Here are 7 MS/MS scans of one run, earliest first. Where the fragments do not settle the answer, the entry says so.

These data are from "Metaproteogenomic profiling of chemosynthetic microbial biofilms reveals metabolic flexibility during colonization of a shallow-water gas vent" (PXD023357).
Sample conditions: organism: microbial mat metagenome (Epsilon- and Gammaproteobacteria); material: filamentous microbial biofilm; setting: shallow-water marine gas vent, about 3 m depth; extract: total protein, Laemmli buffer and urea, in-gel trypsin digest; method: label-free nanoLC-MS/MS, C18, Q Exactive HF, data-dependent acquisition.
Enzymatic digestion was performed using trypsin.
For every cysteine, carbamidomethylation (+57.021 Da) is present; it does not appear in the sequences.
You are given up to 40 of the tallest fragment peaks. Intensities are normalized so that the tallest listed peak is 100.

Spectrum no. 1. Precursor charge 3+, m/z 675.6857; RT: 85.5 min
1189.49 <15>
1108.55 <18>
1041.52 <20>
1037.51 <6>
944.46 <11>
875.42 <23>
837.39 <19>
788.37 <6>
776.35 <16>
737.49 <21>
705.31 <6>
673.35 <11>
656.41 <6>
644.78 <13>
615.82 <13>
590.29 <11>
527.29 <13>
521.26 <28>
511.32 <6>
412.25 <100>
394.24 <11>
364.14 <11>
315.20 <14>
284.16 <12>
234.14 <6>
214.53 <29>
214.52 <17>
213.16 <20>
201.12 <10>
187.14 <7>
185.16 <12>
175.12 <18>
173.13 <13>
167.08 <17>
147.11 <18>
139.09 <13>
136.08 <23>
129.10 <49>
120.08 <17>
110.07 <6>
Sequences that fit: no confident match

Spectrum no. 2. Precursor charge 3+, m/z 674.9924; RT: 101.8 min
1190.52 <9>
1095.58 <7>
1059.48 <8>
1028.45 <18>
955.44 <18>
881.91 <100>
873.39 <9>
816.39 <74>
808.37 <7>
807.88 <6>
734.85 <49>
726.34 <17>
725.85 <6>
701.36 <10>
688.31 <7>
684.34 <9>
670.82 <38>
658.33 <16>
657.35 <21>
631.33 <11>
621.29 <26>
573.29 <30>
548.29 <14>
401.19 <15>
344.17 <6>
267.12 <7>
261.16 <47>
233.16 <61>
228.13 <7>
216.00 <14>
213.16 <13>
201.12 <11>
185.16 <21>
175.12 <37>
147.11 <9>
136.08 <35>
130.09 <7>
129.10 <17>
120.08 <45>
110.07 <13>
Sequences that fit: {"LFMYQVGRPNEN[Deamidated]GFGHR": 0.99}
Annotation:
175.12 → y1 +R
573.29 → y5
688.31 → y6 +N[Deamidated]
1028.45 → y9 +PNE
621.29 → y11²⁺ +GR
670.82 → y12²⁺ +V
734.85 → y13²⁺ +Q
816.39 → y14²⁺ +Y
881.91 → y15²⁺ +M
955.44 → y16²⁺ +F
261.16 → b2 +LF
725.85 → b12²⁺
726.34 → y13-NH3²⁺
807.88 → y14-NH3²⁺
873.39 → y15-NH3²⁺
233.16 → a2
228.13 → int(QV)
110.07 → imm H
120.08 → imm F
136.08 → imm Y
808.37 → y14-NH3²⁺ M+1

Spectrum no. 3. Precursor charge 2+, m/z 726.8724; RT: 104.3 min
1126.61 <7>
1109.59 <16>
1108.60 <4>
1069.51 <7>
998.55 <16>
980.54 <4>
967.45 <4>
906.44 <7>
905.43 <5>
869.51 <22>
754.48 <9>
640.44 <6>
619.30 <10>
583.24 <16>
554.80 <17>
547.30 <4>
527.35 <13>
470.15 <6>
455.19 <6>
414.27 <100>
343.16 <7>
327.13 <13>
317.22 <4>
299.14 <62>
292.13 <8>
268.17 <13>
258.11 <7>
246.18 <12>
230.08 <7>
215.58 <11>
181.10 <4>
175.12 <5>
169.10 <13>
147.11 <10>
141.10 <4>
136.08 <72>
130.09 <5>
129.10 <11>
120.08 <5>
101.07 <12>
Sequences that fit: {"YYQEN[Deamidated]NLLPAVK": 0.95, "YYQENN[Deamidated]LLPAVK": 0.05}
Annotation for the first candidate:
147.11 → y1 +K
246.18 → y2 +V
317.22 → y3 +A
414.27 → y4 +P
527.35 → y5 +L
640.44 → y6 +L
754.48 → y7 +N
869.51 → y8 +N[Deamidated]
998.55 → y9 +E
1126.61 → y10 +Q
327.13 → b2 +YY
455.19 → b3 +Q
129.10 → y1-H2O
130.09 → y1-NH3
980.54 → y9-H2O
1108.60 → y10-H2O
1109.59 → y10-NH3
554.80 → y10-H2O²⁺
299.14 → a2
141.10 → int(PA-CO)
169.10 → int(PA)
230.08 → int(N[Deamidated]N)
258.11 → int(QE)
268.17 → int(PAV)
292.13 → int(YQ)
343.16 → int(N[Deamidated]NL)
101.07 → imm Q
136.08 → imm Y

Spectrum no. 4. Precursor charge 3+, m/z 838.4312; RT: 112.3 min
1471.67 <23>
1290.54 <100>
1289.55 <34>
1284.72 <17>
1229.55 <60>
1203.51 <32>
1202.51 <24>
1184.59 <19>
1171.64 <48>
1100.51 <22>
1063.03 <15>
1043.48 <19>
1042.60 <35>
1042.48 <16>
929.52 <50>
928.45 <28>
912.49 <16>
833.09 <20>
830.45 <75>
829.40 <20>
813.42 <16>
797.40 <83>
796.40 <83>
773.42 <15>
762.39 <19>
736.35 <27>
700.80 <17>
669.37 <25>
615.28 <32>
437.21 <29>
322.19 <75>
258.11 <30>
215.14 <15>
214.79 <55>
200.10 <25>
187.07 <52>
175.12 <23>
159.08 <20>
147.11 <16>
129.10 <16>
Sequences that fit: {"IDRGT[Formyl]VCIGNEVEIVGIRDNQK": 0.30, "other": 0.70}
Annotation:
147.11 → y1 +K
773.42 → y6
830.45 → y7 +G
929.52 → y8 +V
1042.60 → y9 +I
1171.64 → y10 +E
762.39 → y20³⁺
1471.67 → b13
736.35 → b13²⁺
1063.03 → b19²⁺
129.10 → y1-H2O
813.42 → y7-NH3
912.49 → y8-NH3

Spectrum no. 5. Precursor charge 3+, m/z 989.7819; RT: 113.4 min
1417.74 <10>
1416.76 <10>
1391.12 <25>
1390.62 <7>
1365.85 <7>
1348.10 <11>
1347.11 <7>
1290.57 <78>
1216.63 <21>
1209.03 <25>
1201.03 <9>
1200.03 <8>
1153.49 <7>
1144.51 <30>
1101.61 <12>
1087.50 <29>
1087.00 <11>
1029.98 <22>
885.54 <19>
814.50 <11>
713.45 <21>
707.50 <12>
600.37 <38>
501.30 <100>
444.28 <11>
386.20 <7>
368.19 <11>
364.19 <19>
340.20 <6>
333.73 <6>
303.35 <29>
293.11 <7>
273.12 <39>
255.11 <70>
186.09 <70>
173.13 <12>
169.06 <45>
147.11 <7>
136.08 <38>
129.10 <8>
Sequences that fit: {"GQSLYEDNGCAGCHSIDTDATLVGPSLK via the M+2 peak": 0.99}
Annotation:
147.11 → y1 +K
444.28 → y4 +PSL
501.30 → y5 +G
600.37 → y6 +V
713.45 → y7 +L
814.50 → y8 +T
885.54 → y9 +A
1101.61 → y11 +TD
1216.63 → y12 +D
1416.76 → y14 +SI
1029.98 → y20²⁺
1087.00 → y21²⁺ +N
1144.51 → y22²⁺ +D
1209.03 → y23²⁺ +E
1290.57 → y24²⁺ +Y
1347.11 → y25²⁺ +L
1390.62 → y26²⁺ +S
186.09 → b2 +GQ
273.12 → b3 +S
386.20 → b4 +L
129.10 → y1-H2O
1200.03 → y23-H2O²⁺
169.06 → b2-NH3
255.11 → b3-H2O
368.19 → b4-H2O
293.11 → int(YE)
364.19 → int(SLY)
136.08 → imm Y
1087.50 → y21²⁺ M+1
1391.12 → y26²⁺ M+1

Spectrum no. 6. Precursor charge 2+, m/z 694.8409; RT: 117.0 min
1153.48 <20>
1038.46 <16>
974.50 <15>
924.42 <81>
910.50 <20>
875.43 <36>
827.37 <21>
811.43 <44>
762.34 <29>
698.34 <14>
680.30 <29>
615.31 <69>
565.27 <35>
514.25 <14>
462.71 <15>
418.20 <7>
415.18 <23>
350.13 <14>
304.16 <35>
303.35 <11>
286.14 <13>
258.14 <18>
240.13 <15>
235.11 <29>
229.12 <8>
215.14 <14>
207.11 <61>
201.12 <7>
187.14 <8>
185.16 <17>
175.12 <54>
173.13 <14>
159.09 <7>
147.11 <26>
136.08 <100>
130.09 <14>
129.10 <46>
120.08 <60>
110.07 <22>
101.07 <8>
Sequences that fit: {"N[Deamidated]GLEVLM[Oxidation]PVDER": 0.98}
Annotation:
175.12 → y1 +R
304.16 → y2 +E
615.31 → y5 +PVD
762.34 → y6 +M[Oxidation]
875.43 → y7 +L
974.50 → y8 +V
286.14 → b3 +N[Deamidated]GL
415.18 → b4 +E
514.25 → b5 +V
698.34 → y6-CH4SO
811.43 → y7-CH4SO
910.50 → y8-CH4SO
258.14 → a3

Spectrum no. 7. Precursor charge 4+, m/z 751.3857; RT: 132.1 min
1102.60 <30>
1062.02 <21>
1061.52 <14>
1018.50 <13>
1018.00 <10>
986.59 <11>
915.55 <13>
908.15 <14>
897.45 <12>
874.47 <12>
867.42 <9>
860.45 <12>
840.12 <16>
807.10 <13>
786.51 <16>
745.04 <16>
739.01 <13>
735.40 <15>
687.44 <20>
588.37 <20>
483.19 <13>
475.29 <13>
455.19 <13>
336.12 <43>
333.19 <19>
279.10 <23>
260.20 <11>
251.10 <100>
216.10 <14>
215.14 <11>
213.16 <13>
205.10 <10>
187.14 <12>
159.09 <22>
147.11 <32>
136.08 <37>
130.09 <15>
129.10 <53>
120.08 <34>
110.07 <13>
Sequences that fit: {"DYGFVSQPNKFHALTGHDAEVVLSGALK via the M+2 peak": 0.85, "other": 0.15}
Annotation:
147.11 → y1 +K
260.20 → y2 +L
475.29 → y5 +SGA
588.37 → y6 +L
687.44 → y7 +V
786.51 → y8 +V
915.55 → y9 +E
986.59 → y10 +A
1102.60 → y21²⁺
735.40 → y21³⁺
807.10 → y23³⁺ +SQ
840.12 → y24³⁺ +V
908.15 → y26³⁺ +GF
279.10 → b2 +DY
336.12 → b3 +G
483.19 → b4 +F
739.01 → b20³⁺
129.10 → y1-H2O
130.09 → y1-NH3
251.10 → a2
455.19 → a4
187.14 → int(LT-CO)
205.10 → int(GF)
213.16 → int(VL)
215.14 → int(LT)
216.10 → int(SQ)
110.07 → imm H
120.08 → imm F
136.08 → imm Y